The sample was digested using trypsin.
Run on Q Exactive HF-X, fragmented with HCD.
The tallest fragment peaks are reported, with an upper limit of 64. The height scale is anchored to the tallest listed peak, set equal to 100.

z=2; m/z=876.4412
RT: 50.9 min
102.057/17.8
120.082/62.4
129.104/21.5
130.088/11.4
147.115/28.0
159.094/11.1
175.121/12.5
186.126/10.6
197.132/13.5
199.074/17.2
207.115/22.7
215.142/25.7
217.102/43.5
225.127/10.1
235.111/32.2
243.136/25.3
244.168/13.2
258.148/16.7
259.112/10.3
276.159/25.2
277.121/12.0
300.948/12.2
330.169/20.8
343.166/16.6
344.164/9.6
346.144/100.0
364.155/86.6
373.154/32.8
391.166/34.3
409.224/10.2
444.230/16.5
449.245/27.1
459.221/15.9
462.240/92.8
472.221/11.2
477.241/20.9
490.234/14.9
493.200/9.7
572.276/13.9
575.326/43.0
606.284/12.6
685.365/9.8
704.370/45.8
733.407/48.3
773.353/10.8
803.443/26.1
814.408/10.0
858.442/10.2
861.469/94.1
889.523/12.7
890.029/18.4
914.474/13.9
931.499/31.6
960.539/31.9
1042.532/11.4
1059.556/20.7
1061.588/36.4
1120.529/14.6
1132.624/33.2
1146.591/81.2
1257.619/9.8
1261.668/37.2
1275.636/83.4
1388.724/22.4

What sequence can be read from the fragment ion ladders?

A neutral mass of 1750.868 Da follows from the precursor at m/z 876.4412 with charge 2+.

y series read C-terminus first; origin at water plus a proton (19.018):
y1 147.115: +128.097 = K
y2 276.159: +129.044 = E
y3 462.240: +186.081 = W
y4 575.326: +113.086 = L/I
y5 704.370: +129.044 = E
y6 803.443: +99.073 = V
y7 931.499: +128.056 = Q
y8 1059.556: +128.057 = Q
y9 1146.591: +87.035 = S
y10 1275.636: +129.045 = E
y11 1388.724: +113.088 = L/I
Last y ion to MH+: 363.15 = an open gap

b ions read from the N-terminal end; the starting point is a proton (1.007):
b2 235.111: +234.104 = a gap (could be A + Y, or F + S, or H + P, in either order)
b3 364.155: +129.044 = E
b4 477.241: +113.086 = L/I
b5 606.284: +129.043 = E

These singly charged ions give only part of the sequence: <gap 234.104>ELESQQVELWEK. Read L as L or I.

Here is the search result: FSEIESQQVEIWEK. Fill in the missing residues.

FS accounts for the 234.104 gap (calc. 234.100).
Total: 1750.841 Da calculated, 1750.868 Da from the precursor.

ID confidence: confident
Marked peaks: 102.057 is Imm-E | 120.082 is Imm-F | 129.104 is y(1)-H2O | 130.088 is y(1)-NH3 | 147.115 is y(1) | 159.094 is Imm-W | 207.115 is a(2) | 215.142 is int. EI-CO | 217.102 is b(2)-H2O | 225.127 is int. EI-H2O | 235.111 is b(2) | 243.136 is int. EI | 258.148 is y(2)-H2O | 276.159 is y(2) | 330.169 is int. SEI | 344.164 is int. SQQ | 346.144 is b(3)-H2O | 364.155 is b(3) | 444.230 is y(3)-H2O | 449.245 is a(4) | 462.240 is y(3) | 477.241 is b(4) | 575.326 is y(4) | 606.284 is b(5) | 704.370 is y(5) | 803.443 is y(6) | 914.474 is y(7)-NH3 | 931.499 is y(7) | 1042.532 is y(8)-NH3 | 1059.556 is y(8) | 1146.591 is y(9) | 1257.619 is y(10)-H2O | 1275.636 is y(10) | 1388.724 is y(11)